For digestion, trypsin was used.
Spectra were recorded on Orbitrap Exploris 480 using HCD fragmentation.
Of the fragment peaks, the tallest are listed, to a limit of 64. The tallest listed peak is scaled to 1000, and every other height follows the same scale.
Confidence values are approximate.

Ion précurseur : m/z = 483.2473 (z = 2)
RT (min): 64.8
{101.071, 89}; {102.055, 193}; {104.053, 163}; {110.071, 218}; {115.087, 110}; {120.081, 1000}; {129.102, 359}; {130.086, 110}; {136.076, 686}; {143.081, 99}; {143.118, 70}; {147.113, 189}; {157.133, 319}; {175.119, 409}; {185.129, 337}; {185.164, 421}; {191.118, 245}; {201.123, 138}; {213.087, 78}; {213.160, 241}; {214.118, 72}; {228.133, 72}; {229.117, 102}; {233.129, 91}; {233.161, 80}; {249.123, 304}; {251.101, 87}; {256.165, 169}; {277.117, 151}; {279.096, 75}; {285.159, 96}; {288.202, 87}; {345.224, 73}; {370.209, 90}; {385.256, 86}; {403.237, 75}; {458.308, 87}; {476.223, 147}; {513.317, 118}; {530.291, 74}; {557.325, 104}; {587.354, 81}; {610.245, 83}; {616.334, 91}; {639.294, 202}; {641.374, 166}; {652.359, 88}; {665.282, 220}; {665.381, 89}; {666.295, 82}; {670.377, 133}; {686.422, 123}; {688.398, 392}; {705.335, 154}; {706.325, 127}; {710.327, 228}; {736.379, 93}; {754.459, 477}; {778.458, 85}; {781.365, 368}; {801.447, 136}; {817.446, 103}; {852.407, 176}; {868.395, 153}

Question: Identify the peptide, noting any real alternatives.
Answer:
- LAAAGFMER (99%)

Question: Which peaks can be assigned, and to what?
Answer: 120.081 [Imm-F], 175.119 [y1], 781.365 [y7], 185.129 [b2], 157.133 [a2], 710.327 [y6], 639.294 [y5], 102.055 [Imm-E], 852.407 [y8], 256.165 [b3], 104.053 [Imm-M], 214.118 [internal AAA]
Probable co-eluting peptide: LVLQQPIR, 2+, precursor 483.81. Ions: 213.160 [b2], 288.202 [y2], 385.256 [y3], 513.317 [y4], 641.374 [y5], 754.459 [y6]